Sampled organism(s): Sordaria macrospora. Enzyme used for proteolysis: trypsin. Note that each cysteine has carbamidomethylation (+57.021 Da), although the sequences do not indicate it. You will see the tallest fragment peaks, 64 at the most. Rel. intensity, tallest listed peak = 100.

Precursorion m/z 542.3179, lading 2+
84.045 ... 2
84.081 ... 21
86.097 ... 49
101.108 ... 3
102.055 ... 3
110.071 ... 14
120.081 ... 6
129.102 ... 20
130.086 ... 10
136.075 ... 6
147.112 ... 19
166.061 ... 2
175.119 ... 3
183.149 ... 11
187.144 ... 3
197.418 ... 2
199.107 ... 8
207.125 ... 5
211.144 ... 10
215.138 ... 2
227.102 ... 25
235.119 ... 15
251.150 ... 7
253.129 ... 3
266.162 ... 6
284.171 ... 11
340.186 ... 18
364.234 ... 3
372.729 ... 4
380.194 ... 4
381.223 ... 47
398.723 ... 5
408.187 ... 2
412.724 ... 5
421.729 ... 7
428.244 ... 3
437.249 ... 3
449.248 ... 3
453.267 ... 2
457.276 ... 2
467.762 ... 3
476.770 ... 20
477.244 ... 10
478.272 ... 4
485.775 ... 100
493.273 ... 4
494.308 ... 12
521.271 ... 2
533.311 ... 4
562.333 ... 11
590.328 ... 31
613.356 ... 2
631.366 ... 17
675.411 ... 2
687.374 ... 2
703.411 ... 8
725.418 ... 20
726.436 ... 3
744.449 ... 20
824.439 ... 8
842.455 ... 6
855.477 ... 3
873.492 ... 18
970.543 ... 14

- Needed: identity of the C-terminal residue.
  Lysine, i.e. K.

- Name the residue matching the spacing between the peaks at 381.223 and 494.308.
  The interval measures 113.085 and matches leucine or isoleucine (L/I), residue mass 113.084.

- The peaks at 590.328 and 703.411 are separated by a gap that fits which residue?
  Peak-to-peak difference 113.083; matches leucine or isoleucine (L/I), residue mass 113.084.

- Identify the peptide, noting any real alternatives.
  IPELHLPHK
Match confidence: 99%
Also possible: nothing close

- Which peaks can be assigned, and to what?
  485.775 → y8^2
86.097 → L/I immonium
381.223 → y3
590.328 → b5
227.102 → internal-PE
84.081 → K-NH3 immonium
476.770 → y8-H2O^2
744.449 → y6
129.102 → y1-H2O
147.112 → y1
873.492 → y7
340.186 → b3
631.366 → y5
235.119 → internal-PH
970.543 → y8
110.071 → H immonium
494.308 → y4
183.149 → a2
562.333 → a5
284.171 → y2
130.086 → y1-NH3
477.244 → internal-PELH
211.144 → b2
199.107 → internal-PE-CO
703.411 → b6
251.150 → internal-LH
266.162 → y2-H2O
207.125 → internal-PH-CO
493.273 → internal-ELHL
380.194 → internal-ELH
533.311 → prec-H2O^2
372.729 → y6^2
364.234 → internal-LHL
428.244 → y7-H2O^2
855.477 → y7-H2O
101.108 → K immonium
437.249 → y7^2
102.055 → E immonium
84.045 → E-H2O immonium
453.267 → b4

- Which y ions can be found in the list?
  y1, y2, y3, y4, y5, y6, y7 and y8.

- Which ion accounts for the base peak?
  Peak m/z 485.775 -> y8^2: the last 8 residues (PELHLPHK), charge 2+.

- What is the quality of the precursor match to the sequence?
  A theoretical m/z of 542.3191 puts the error at -2.2 ppm.